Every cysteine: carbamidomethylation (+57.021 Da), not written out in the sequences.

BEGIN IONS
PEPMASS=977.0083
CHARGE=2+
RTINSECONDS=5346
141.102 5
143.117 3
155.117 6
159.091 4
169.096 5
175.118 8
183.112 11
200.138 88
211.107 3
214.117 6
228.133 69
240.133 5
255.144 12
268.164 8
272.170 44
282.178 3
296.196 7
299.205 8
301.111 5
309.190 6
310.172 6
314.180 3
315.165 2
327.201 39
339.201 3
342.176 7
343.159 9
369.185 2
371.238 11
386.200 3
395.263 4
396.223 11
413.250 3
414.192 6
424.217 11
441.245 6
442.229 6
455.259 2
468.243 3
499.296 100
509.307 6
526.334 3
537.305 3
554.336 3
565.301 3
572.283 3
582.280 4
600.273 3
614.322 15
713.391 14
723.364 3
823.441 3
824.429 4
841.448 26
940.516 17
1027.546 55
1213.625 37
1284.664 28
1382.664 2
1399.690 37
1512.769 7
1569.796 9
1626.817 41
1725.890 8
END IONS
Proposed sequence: NLVGGIDAWSVQVDGAVPR (0.99)
PTMs: none
Monoisotopic mass: 1952.0116 Da
Explained intensity: 87%
Bond coverage: 16 of 18
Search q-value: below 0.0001
From protein: Putative Thiosulfate sulfurtransferase GlpE (NITMOv2_4164, A0A0K2GI61)
Neutral mass: 1952.002 Da
Order not shown by the fragments: N1-L2, G15-A16
Fragment assignments: 175.118 is y(1), 272.170 is y(2), 371.238 is y(3), 499.296 is y(5), 614.322 is y(6), 713.391 is y(7), 841.448 is y(8), 940.516 is y(9), 1027.546 is y(10), 1213.625 is y(11), 1284.664 is y(12), 1399.690 is y(13), 1512.769 is y(14), 1569.796 is y(15), 1626.817 is y(16), 1725.890 is y(17), 228.133 is b(2), 327.201 is b(3), 441.245 is b(5), 255.144 is y(2)-NH3, 823.441 is y(8)-H2O, 824.429 is y(8)-NH3, 1382.664 is y(13)-NH3, 211.107 is b(2)-NH3, 309.190 is b(3)-H2O, 310.172 is b(3)-NH3, 424.217 is b(5)-NH3, 537.305 is b(6)-NH3, 723.364 is b(8)-NH3, 200.138 is a(2), 299.205 is a(3), 413.250 is a(5), 214.117 is internal VGG, 268.164 is internal AVP, 315.165 is internal SVQ, 343.159 is internal QVD, 442.229 is internal VQVD, 159.091 is immonium W

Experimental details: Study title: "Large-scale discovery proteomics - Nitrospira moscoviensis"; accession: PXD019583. Organism of origin: Nitrospira moscoviensis. Proteins were subjected to digestion with trypsin. Run on Q Exactive.